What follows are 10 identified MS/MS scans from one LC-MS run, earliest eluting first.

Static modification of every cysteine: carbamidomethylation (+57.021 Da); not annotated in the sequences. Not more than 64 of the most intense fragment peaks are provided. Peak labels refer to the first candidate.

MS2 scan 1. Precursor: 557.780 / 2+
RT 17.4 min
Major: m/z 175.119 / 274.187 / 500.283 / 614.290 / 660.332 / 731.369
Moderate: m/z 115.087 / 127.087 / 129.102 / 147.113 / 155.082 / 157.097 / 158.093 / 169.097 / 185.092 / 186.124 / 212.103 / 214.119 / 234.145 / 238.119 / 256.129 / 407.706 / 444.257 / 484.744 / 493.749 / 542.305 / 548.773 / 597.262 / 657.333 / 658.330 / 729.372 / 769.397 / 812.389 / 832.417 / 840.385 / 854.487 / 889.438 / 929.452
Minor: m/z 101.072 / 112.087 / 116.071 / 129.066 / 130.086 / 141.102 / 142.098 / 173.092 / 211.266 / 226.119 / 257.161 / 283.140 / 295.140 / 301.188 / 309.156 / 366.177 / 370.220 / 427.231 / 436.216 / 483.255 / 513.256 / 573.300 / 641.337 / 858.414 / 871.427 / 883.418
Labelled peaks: y1 at 175.119, y4 at 444.257, y5 at 573.300, y6 at 660.332, y7 at 731.369, y8 at 832.417, y9 at 889.438, y10 2+ at 493.749, b2 at 129.066, b3 at 226.119, b4 at 283.140, y1-NH3 at 158.093, y4-NH3 at 427.231, y8-H2O 2+ at 407.706, y9-H2O at 871.427, y9-H2O 2+ at 436.216, y10-H2O 2+ at 484.744, y11-H2O 2+ at 513.256, b5-H2O at 366.177, a2 at 101.072, precursor-H2O 2+ at 548.773, int. GPG at 212.103, int. PGT-H2O at 238.119, int. PGT at 256.129, R-NH3 immonium at 112.087
Top hit: AGPGTASEPTAR [99%]
Intensity explained: 37%

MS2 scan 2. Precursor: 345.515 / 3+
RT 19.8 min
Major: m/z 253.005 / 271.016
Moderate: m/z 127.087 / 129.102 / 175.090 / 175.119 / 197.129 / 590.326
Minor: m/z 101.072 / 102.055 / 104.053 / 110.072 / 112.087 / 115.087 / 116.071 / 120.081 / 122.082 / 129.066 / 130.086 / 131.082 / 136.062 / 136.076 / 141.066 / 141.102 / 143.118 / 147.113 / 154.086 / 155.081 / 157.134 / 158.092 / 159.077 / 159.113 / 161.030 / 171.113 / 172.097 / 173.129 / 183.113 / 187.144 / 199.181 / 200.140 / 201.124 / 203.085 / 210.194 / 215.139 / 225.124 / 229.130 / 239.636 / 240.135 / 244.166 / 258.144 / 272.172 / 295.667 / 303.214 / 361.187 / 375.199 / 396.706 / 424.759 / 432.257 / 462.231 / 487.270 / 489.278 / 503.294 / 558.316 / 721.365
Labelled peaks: y1 at 147.113, y2 at 303.214, y3 at 432.257, y4 at 503.294, y5 at 590.326, y5 2+ at 295.667, y6 at 721.365, y6 2+ at 361.187, y7 2+ at 396.706, y1-H2O at 129.102, y1-NH3 at 130.086, b2-H2O at 225.124, a1 at 102.055, a2 at 215.139, M immonium at 104.053, R-NH3 immonium at 112.087
Top hit: ELAMSAERK [90%]
Intensity explained: 18%

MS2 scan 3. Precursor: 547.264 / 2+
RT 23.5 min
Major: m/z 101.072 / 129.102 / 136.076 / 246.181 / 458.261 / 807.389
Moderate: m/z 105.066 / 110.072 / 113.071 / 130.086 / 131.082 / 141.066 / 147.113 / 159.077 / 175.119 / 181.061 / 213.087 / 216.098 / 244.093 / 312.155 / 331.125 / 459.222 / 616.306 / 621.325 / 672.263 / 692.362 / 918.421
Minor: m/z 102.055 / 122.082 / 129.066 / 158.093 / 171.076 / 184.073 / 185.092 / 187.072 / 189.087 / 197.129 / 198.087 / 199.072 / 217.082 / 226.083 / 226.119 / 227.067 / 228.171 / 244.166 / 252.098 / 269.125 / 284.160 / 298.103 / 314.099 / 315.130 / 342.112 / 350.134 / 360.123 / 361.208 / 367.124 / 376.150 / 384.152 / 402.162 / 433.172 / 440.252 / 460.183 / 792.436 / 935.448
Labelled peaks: y1 at 147.113, y2 at 246.181, y3 at 361.208, y4 at 458.261, y5 at 621.325, y6 at 692.362, y7 at 807.389, y8 at 935.448, b2 at 159.077, b4 at 402.162, y1-H2O at 129.102, y1-NH3 at 130.086, y2-H2O at 228.171, y4-H2O at 440.252, y8-NH3 at 918.421, y8-H2O 2+ at 459.222, b2-H2O at 141.066, b3-H2O at 269.125, b4-H2O at 384.152, a2 at 131.082, int. PD-CO at 185.092, int. DA at 187.072, int. SQ-H2O at 198.087, int. PD at 213.087, int. SQ at 216.098, int. QD at 244.093, int. PDV at 312.155, int. QDA at 315.130, int. SQD at 331.125, int. DAY at 350.134, int. YPD at 376.150, Q immonium at 101.072, Y immonium at 136.076
Top hit: ASQDAYPDVK [99%]
Intensity explained: 77%

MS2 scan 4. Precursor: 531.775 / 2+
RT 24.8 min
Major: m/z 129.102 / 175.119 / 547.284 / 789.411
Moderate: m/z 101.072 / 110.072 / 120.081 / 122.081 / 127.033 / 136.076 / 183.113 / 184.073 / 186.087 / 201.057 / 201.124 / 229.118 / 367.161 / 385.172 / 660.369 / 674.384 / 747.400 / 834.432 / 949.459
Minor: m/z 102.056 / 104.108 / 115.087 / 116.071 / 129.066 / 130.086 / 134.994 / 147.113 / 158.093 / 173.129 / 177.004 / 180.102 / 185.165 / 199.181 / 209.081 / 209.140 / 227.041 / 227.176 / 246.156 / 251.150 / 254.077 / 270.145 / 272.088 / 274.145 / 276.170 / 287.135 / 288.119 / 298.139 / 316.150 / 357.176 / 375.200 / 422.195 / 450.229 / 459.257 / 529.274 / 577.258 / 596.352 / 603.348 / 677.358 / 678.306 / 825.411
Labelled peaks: y1 at 175.119, y2 at 276.170, y4 at 450.229, y5 at 547.284, y5 2+ at 274.145, y6 at 660.369, y7 at 747.400, y8 at 834.432, y9 at 949.459, b2 at 229.118, b3 at 316.150, y1-NH3 at 158.093, y5-H2O at 529.274, b3-H2O at 298.139, b4-H2O at 385.172, a2 at 201.124
Top hit: LDSSLPSSTR [99%]
Intensity explained: 41%

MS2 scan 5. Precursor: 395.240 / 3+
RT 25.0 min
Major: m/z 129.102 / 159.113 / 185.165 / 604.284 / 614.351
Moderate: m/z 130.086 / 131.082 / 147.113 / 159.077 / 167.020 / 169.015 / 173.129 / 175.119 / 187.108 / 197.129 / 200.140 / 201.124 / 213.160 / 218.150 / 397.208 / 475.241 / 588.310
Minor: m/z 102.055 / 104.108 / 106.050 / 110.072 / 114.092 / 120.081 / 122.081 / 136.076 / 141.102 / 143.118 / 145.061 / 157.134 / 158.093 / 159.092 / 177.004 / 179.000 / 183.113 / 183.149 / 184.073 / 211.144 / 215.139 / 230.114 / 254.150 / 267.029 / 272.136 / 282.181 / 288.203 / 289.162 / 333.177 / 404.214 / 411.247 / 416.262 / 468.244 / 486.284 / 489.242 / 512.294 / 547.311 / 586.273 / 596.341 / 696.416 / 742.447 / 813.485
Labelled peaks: y1 at 147.113, y2 at 218.150, y3 at 333.177, y4 at 404.214, y6 at 614.351, y7 at 742.447, y8 at 813.485, y10 2+ at 486.284, b2 at 213.160, y1-H2O at 129.102, y1-NH3 at 130.086, y2-H2O at 200.140, y2-NH3 at 201.124, y6-H2O at 596.341, b3-H2O at 282.181, a2 at 185.165, int. SAA at 230.114, int. PLAD at 397.208, int. PLADA at 468.244
Top hit: VLSAAKPLADAK [99%]
Intensity explained: 43%

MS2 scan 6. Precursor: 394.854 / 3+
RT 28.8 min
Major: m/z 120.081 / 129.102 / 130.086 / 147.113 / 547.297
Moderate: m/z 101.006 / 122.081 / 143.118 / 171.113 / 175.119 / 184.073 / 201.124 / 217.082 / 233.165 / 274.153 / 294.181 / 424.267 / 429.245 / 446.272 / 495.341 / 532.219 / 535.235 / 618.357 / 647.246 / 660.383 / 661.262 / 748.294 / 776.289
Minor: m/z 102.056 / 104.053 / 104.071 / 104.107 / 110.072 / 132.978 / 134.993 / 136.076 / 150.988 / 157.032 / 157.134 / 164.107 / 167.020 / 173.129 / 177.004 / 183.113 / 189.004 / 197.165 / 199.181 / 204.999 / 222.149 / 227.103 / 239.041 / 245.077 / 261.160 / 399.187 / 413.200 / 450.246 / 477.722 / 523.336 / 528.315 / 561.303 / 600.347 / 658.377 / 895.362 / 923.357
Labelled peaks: y1 at 147.113, y2 at 294.181, y6 2+ at 413.200, y7 2+ at 477.722, y8 2+ at 535.235, y1-H2O at 129.102, y1-NH3 at 130.086, a2 at 201.124, int. DEMR at 532.219, E immonium at 102.056, M immonium at 104.053, F immonium at 120.081
Top hit: LDEMRDEFK [99%]
Intensity explained: 37%

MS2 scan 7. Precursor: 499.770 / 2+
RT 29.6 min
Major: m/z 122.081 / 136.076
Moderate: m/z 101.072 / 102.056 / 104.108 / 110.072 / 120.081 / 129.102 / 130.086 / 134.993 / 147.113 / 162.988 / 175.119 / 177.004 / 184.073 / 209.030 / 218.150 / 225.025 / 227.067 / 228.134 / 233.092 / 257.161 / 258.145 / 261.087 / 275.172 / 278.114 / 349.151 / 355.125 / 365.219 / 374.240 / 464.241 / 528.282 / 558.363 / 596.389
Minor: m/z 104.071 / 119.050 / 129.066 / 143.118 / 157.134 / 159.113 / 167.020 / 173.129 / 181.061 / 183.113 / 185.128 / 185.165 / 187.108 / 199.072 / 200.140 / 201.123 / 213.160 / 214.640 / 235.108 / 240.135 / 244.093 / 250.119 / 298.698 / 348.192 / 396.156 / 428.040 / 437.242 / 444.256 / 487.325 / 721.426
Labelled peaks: y1 at 147.113, y2 at 275.172, y3 at 374.240, y4 at 487.325, y5 at 558.363, y6 at 721.426, b2 at 278.114, y1-H2O at 129.102, y1-NH3 at 130.086, y2-H2O at 257.161, y2-NH3 at 258.145, b2-NH3 at 261.087, a2 at 250.119, int. YAI at 348.192, int. NYA at 349.151, Q immonium at 101.072, Y immonium at 136.076
Top hit: YNYAIVQK [99%]
Intensity explained: 38%

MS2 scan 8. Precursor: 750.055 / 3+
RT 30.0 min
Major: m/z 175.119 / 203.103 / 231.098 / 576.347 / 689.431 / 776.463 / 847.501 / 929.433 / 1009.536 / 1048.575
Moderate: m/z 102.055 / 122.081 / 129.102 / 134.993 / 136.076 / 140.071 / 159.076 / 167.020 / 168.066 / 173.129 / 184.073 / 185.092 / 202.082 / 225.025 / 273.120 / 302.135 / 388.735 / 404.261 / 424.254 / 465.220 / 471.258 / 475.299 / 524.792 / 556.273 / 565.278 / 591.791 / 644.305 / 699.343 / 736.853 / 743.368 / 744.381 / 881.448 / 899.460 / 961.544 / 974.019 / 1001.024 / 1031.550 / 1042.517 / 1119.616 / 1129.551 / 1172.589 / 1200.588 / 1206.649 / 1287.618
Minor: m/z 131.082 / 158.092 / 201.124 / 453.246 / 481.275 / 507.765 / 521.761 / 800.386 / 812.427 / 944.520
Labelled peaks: y1 at 175.119, y3 at 404.261, y4 at 475.299, y5 at 576.347, y6 at 689.431, y7 at 776.463, y7 2+ at 388.735, y8 at 847.501, y8 2+ at 424.254, y9 at 961.544, y9 2+ at 481.275, y10 at 1048.575, y10 2+ at 524.792, y11 at 1119.616, y12 at 1206.649, y19 2+ at 974.019, y20 2+ at 1009.536, b2 at 231.098, b3 at 302.135, b6 at 644.305, b7 at 743.368, b8 at 800.386, b9 at 929.433, b9 2+ at 465.220, b10 at 1042.517, b10 2+ at 521.761, b11 at 1129.551, b11 2+ at 565.278, b12 at 1200.588, b13 at 1287.618, b15 2+ at 736.853, y1-NH3 at 158.092, y9-NH3 at 944.520, y10-NH3 at 1031.550, y20-NH3 2+ at 1001.024, b11-H2O 2+ at 556.273, b12-H2O 2+ at 591.791, a2 at 203.103, a12 at 1172.589, precursor-NH3 3+ at 744.381, int. SA-CO at 131.082, int. SA at 159.076, int. LS-CO at 173.129, int. SN-H2O at 184.073, int. LS at 201.124, int. SN at 202.082, int. ASN at 273.120, E immonium at 102.055
Top hit: TEAADRVGELSASNASLTATKR [99%]
Intensity explained: 87%

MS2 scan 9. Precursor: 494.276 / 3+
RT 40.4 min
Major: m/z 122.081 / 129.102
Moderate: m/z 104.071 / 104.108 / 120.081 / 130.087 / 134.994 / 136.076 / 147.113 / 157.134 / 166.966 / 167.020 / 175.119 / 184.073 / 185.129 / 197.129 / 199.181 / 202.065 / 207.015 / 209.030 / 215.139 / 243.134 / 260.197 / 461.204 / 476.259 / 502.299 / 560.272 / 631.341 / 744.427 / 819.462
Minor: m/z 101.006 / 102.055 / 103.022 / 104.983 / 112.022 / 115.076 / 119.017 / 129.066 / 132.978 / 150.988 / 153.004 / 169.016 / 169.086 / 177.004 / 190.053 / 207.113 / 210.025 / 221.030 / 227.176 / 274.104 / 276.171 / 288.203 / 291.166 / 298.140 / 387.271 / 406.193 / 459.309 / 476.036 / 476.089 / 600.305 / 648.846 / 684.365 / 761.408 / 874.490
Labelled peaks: y1 at 147.113, y2 at 260.197, y7 at 819.462, y11 2+ at 648.846, y12 2+ at 684.365, b2 at 185.129, y1-H2O at 129.102, y1-NH3 at 130.087, a2 at 157.134, E immonium at 102.055, F immonium at 120.081, Y immonium at 136.076
Top hit: LADSFKPAEYVIK [90%]
Intensity explained: 28%

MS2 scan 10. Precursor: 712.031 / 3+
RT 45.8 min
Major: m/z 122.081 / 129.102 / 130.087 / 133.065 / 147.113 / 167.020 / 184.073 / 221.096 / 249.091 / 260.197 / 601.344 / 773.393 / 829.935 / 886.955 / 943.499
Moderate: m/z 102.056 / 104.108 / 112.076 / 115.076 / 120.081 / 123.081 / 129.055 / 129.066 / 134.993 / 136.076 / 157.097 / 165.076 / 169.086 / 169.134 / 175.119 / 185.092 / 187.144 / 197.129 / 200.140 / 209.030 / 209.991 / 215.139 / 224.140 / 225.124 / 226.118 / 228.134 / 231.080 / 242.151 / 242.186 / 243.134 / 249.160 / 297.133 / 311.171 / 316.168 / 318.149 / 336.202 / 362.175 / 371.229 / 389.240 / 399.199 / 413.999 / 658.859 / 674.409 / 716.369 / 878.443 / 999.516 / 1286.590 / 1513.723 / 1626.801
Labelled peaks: y1 at 147.113, y2 at 260.197, y3 at 389.240, y6 at 674.409, y10 2+ at 601.344, y11 2+ at 658.859, y12 2+ at 716.369, y13 2+ at 773.393, y14 2+ at 829.935, y15 2+ at 886.955, y16 2+ at 943.499, b2 at 249.091, b3 at 362.175, y1-H2O at 129.102, y1-NH3 at 130.087, y2-H2O at 242.186, y3-H2O at 371.229, y15-NH3 2+ at 878.443, b2-CH4SO at 185.092, b2-H2O at 231.080, a2 at 221.096, int. TL-CO at 187.144, int. TL-H2O at 197.129, int. LN-CO at 200.140, int. TL at 215.139, int. EI-H2O at 225.124, int. LN at 228.134, int. EI at 243.134, E immonium at 102.056
Top hit: M(ox)TLNINDDEREIATIEIK [99%]
Intensity explained: 57%

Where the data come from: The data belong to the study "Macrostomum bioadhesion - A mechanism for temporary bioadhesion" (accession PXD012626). organism=Macrostomum lignano. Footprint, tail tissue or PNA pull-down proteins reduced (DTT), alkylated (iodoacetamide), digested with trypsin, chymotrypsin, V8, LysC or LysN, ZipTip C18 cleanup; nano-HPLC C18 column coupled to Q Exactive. Proteins were digested with trypsin. Spectra were recorded on Q Exactive using HCD fragmentation.